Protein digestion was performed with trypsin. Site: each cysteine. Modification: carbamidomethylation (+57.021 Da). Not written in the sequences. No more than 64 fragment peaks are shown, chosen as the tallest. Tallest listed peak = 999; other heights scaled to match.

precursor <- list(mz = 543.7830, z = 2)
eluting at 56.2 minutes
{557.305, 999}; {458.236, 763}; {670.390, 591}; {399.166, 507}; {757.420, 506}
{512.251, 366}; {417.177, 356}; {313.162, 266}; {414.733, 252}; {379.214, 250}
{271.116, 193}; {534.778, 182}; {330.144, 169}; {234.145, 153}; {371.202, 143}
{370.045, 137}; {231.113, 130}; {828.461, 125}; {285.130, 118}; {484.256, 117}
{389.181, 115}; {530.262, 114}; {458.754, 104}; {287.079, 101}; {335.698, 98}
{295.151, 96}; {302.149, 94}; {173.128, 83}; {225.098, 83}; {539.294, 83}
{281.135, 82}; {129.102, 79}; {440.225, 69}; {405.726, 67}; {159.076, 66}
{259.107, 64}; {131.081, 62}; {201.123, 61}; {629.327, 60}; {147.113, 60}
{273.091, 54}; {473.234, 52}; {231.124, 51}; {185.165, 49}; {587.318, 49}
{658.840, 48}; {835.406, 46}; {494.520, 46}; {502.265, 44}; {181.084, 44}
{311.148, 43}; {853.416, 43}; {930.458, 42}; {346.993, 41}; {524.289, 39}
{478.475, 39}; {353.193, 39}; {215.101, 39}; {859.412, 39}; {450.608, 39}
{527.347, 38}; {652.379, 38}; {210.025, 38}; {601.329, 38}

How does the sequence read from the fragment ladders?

The neutral mass calculated from the precursor m/z 543.7830 and charge 2+ is 1085.551 Da.

y series, read from the C-terminus, beginning at water plus a proton (19.018):
y1 147.113: +128.095 = K
y2 234.145: +87.032 = S
y3 371.202: +137.057 = H
y4 458.236: +87.034 = S
y5 557.305: +99.069 = V
y6 670.390: +113.085 = L/I
y7 757.420: +87.030 = S
y8 828.461: +71.041 = A
What is left from the last y ion to MH+: 258.10 = a mass that would fit E + E

The b ladder begins at 1.007 (a proton) and is read from the N-terminus:
b2 259.107: +258.100 = a mass that would fit E + E
b3 330.144: +71.037 = A
b4 417.177: +87.033 = S
b5 530.262: +113.085 = L/I
b6 629.327: +99.065 = V
b8 853.416: +224.089 = a mass that would fit H + S
Last b ion to MH+ minus water: 215.13 = a mass that would fit K + S

So far the sequence reads [258.100 Da]ASLVSHSK, with masses in place of the unread parts. Leu and Ile weigh the same, so both are written L.

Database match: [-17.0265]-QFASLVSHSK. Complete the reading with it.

The gap of 258.100 is [-17.0265]-QF, calculated 258.100.
Calculated mass 1085.551 Da; observed 1085.551 Da.

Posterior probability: 0.99
Peak annotations:
y(5)	557.305
y(4)	458.236
y(6)	670.390
b(4)-H2O	399.166
y(7)	757.420
b(5)-H2O	512.251
b(4)	417.177
y(8)++	414.733
y(7)++	379.214
precursor-H2O++	534.778
b(3)	330.144
y(2)	234.145
y(3)	371.202
a(2)	231.113
y(8)	828.461
a(4)	389.181
b(5)	530.262
y(6)++	335.698
a(3)	302.149
internal SL-CO	173.128
internal SH	225.098
y(5)-H2O	539.294
y(1)-H2O	129.102
y(4)-H2O	440.225
y(8)-H2O++	405.726
internal AS	159.076
b(2)	259.107
internal AS-CO	131.081
internal SL	201.123
b(6)	629.327
y(1)	147.113
b(8)-H2O	835.406
a(5)	502.265
b(8)	853.416
y(3)-H2O	353.193
y(6)-H2O	652.379